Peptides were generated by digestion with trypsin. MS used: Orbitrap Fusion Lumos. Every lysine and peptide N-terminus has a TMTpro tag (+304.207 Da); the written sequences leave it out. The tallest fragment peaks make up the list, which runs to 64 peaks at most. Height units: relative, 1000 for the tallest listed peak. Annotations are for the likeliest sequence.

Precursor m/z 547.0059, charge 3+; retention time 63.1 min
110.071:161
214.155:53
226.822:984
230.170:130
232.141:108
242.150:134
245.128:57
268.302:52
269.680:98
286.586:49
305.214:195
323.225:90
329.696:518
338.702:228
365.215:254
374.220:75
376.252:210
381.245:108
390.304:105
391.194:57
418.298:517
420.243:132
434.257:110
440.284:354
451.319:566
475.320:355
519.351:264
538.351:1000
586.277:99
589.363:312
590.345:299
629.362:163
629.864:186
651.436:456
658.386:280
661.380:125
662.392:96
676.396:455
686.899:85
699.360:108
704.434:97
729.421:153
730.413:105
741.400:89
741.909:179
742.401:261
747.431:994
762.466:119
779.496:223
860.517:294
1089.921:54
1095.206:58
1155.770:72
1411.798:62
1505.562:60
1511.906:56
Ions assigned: 214.155: LQ-CO internal | 242.150: LQ internal | 269.680: y2^2+ | 305.214: tag ion | 376.252: b1 | 381.245: y4-H2O^2+ | 451.319: y1 | 475.320: b2 | 538.351: y2 | 589.363: b3 | 651.436: y3 | 658.386: b4-H2O | 676.396: b4 | 729.421: b5-H2O | 730.413: b5-NH3 | 747.431: b5 | 762.466: y4-NH3 | 779.496: y4 | 860.517: b6
Putative peptide: AVNSALQLSK
Match probability: 99%
Modified residues: only the fixed ones; Monoisotopic mass: 1637.9962 Da; Precursor error: -0.2 ppm; Intensity explained: 49%; Bond coverage: 9 of 9; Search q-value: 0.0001